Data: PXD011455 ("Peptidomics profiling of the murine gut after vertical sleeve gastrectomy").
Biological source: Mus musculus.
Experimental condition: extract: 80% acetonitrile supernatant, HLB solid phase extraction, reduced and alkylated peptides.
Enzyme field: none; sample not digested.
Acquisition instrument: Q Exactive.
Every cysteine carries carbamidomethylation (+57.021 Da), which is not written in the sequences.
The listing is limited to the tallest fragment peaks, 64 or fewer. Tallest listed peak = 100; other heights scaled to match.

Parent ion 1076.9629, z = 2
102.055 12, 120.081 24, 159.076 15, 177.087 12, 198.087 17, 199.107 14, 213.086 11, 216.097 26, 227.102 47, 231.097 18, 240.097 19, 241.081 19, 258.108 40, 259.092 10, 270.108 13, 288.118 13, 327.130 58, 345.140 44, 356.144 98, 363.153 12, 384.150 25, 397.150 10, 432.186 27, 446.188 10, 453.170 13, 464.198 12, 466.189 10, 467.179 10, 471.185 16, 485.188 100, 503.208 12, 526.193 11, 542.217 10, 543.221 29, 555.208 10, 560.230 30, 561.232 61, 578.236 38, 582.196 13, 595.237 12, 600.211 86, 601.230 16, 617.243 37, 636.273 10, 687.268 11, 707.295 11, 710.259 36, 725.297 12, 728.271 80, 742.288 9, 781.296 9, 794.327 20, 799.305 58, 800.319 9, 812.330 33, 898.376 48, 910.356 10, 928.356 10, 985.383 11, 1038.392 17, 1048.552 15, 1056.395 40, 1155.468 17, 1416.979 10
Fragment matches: 177.087 y2+ +SA, 363.153 y4+ +EG, 464.198 y5+ +T, 578.236 y7+ +GG, 725.297 y8+ +F, 812.330 y9+ +S, 258.108 b2+ +EQ, 742.288 b6+, 985.383 b8+ +DQ, 1056.395 b9+ +A, 1155.468 b10+ +V, 159.076 y2-H2O+, 216.097 y3-H2O+, 345.140 y4-H2O+, 446.188 y5-H2O+, 503.208 y6-H2O+, 560.230 y7-H2O+, 707.295 y8-H2O+, 794.327 y9-H2O+, 240.097 b2-H2O+, 241.081 b2-NH3+, 466.189 b4-H2O+, 467.179 b4-NH3+, 595.237 b5-H2O+, 1038.392 b9-H2O+, 102.055 a1+, 270.108 GTE-H2O internal, 288.118 GTE internal, 356.144 PEE internal, 485.188 PEEE internal, 600.211 PEEED internal, 728.271 PEEEDQ internal, 120.081 imm F
Top hit: EQPEEEDQAVSVSFGGTEGSA (99%)
Mods: none | Chemical formula: C88H133N23O40 | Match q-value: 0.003 | Neutral mass: 2151.911 Da